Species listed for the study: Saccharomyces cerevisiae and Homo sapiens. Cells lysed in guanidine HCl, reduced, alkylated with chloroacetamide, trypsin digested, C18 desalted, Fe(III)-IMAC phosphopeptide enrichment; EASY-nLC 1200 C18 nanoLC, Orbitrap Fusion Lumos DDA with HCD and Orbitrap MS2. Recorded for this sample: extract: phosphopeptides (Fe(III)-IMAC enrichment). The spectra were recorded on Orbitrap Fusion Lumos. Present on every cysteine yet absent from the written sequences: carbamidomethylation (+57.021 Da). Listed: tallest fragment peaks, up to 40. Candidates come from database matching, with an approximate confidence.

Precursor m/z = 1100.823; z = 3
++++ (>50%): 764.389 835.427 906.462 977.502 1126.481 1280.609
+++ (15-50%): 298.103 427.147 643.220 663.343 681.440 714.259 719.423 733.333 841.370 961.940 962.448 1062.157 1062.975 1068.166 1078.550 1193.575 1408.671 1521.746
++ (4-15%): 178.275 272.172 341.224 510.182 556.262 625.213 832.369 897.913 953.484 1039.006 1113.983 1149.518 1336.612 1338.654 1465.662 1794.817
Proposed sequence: (+42.01)-S(+79.97)ADETDAKFHPLETDLQSDTAAATSTAAASR
Match confidence: very strong, 99%
PTMs: acetylation on the N-terminus and phosphorylation on S1
Formula: C133H211N38O58P
Share of listed intensity explained: 83%
Residues whose order the peaks leave open: S1-H10, P11-D15, S25-R31
Fragment annotation:
b(3)-98 298.103
b(4)-98 427.147
internal PLETD 556.262
b(6)-98 643.220
y(7) 663.343
b(7)-98 714.259
b(13)-98(2+) 733.333
y(8) 764.389
y(9) 835.427
b(15)-98(2+) 841.370
b(16)-98(2+) 897.913
y(10) 906.462
b(17)-98(2+) 961.940
b(17)-98(2+) isotope 962.448
y(11) 977.502
y(21)(2+) 1039.006
b(19)-98(2+) 1062.975
precursor-98(3+) 1068.166
y(12) 1078.550
b(10)-98 1126.481
y(13) 1193.575
y(14) 1280.609
b(12)-98 1336.612
y(15) 1408.671
b(13)-98 1465.662
y(16) 1521.746
b(16)-98 1794.817